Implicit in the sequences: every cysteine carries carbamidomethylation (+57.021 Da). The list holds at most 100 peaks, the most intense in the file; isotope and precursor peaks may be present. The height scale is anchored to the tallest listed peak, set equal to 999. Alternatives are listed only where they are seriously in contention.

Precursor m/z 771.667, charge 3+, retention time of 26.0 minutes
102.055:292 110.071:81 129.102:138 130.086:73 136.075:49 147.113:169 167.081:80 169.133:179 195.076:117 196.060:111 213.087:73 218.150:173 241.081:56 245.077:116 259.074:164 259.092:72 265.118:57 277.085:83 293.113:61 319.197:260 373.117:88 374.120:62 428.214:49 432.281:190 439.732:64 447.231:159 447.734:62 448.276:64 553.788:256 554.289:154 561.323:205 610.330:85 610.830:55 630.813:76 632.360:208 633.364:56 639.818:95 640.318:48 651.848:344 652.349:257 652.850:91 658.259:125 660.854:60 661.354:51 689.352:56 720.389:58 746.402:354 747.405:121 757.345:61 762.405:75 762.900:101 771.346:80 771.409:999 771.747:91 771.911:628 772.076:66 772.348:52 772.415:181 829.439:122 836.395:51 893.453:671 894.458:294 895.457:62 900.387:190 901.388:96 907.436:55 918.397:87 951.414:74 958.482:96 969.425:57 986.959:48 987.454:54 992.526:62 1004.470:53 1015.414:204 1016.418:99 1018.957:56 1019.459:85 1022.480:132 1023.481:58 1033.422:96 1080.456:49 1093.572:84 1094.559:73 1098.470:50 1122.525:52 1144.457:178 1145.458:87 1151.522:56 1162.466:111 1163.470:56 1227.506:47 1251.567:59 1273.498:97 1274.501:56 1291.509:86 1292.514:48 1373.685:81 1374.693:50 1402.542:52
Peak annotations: 147.11 -> y1+, 218.15 -> y2+, 319.20 -> y3+, 432.28 -> y4+, 561.32 -> y5+, 632.36 -> y6+, 746.40 -> y7+, 1022.48 -> y9+, 1151.52 -> y10+, 1018.96 -> y17++, 277.09 -> b2+, 918.40 -> b7+, 1033.42 -> b8+, 1162.47 -> b9+, 1291.51 -> b10+, 129.10 -> y1-H2O+, 130.09 -> y1-NH3+, 829.44 -> y8-CH4SO+, 958.48 -> y9-CH4SO+, 1004.47 -> y9-H2O+, 986.96 -> y17-CH4SO++, 213.09 -> b2-CH4SO+, 259.07 -> b2-H2O+, 373.12 -> b3-H2O+, 658.26 -> b5-H2O+, 900.39 -> b7-H2O+, 969.43 -> b8-CH4SO+, 1015.41 -> b8-H2O+, 1098.47 -> b9-CH4SO+, 1144.46 -> b9-H2O+, 1227.51 -> b10-CH4SO+, 1273.50 -> b10-H2O+, 1402.54 -> b11-H2O+, 102.06 -> a1+, 241.08 -> EE-H2O internal, 245.08 -> ED internal, 259.09 -> EE internal, 374.12 -> EDE internal, 428.21 -> NAEL internal, 633.36 -> y6+ isotope, 747.41 -> y7+ isotope, 901.39 -> b7-H2O+ isotope, 987.45 -> y17-CH4SO++ isotope, 1016.42 -> b8-H2O+ isotope, 1019.46 -> y17++ isotope, 1023.48 -> y9+ isotope, 1145.46 -> b9-H2O+ isotope, 1163.47 -> b9+ isotope, 1274.50 -> b10-H2O+ isotope, 1292.51 -> b10+ isotope
Proposed sequence: EM[+15.9949]NERLEDEEEM[+15.9949]NAELTAK
Probability: 99%
Molecular formula: C91H149N25O41S2 | Calculated mass: 2311.9784 Da | Cleavages seen: 12 of 18 | Stretches of unproven order: E1-M2, N3-E7, E11-M12
Apparently also in the isolation window: RLQNAHTGLDLTVPQHQEVR, 3+, precursor 771.41. Ions: 720.39 -> b6+, 893.45 -> y7+, 992.53 -> y8+, 1093.57 -> y9+

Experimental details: Biological source: Homo sapiens. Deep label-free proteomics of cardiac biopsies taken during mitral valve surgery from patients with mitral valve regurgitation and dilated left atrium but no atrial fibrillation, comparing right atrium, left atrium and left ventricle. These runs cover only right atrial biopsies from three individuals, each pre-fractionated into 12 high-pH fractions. Sample conditions: material: right atrium biopsy; clinical group: mitral valve regurgitation; fraction: 4. Digestion was done with trypsin. Data were collected with HCD fragmentation on Q Exactive.